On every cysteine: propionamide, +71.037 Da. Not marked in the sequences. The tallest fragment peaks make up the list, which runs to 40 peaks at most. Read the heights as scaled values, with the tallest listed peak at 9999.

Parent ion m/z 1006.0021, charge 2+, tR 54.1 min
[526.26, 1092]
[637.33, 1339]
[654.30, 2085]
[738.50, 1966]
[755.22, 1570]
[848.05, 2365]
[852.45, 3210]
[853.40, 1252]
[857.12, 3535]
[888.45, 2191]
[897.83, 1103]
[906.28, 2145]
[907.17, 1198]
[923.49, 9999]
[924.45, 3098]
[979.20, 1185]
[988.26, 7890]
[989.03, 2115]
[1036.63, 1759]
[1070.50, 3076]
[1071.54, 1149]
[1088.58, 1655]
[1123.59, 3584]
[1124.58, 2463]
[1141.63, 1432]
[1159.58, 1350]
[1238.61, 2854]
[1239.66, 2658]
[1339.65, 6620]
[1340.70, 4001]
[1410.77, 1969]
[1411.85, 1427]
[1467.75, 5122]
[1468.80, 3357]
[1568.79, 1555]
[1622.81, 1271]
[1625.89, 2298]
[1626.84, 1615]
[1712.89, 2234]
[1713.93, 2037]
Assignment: AGAVSGTGATDSIANTTFEIK [99%]
Mods: none | Chemical formula: C85H139N23O33 | Precursor error: -0.5 ppm | Intensity explained: 84% | Bonds covered: 14 of 20 | Protein: Hemagglutinin/adhesin cwpV (cwpV, Q188W0) | Protein positions: 615-635 | Precursor neutral mass: 2009.990 Da | Order taken from the database: A1-V4, T17-F18, E19-K21
Marked peaks:
b7-H2O 526.26
y5 637.33
b9-H2O 654.30
y6 738.50
y17-H2O^2+ 848.05
y7 852.45
y7 13C 853.40
y17^2+ 857.12
b11 888.45
y8 923.49
y8 13C 924.45
y9 1036.63
b13-H2O 1070.50
b13-H2O 13C 1071.54
b13 1088.58
y10 1123.59
y10 13C 1124.58
b14-H2O 1141.63
b14 1159.58
y11 1238.61
y11 13C 1239.66
y12 1339.65
y12 13C 1340.70
y13 1410.77
y13 13C 1411.85
y14 1467.75
y14 13C 1468.80
y15 1568.79
b18 1622.81
y16 1625.89
y16 13C 1626.84
y17 1712.89
y17 13C 1713.93

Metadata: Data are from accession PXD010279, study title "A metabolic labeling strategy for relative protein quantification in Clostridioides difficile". Organism of origin: Clostridioides difficile 630. The peptides result from digestion with trypsin. Which instrument and fragmentation? LTQ Orbitrap Velos and CID. Low-resolution MS/MS; allow 0.5 m/z on fragment masses.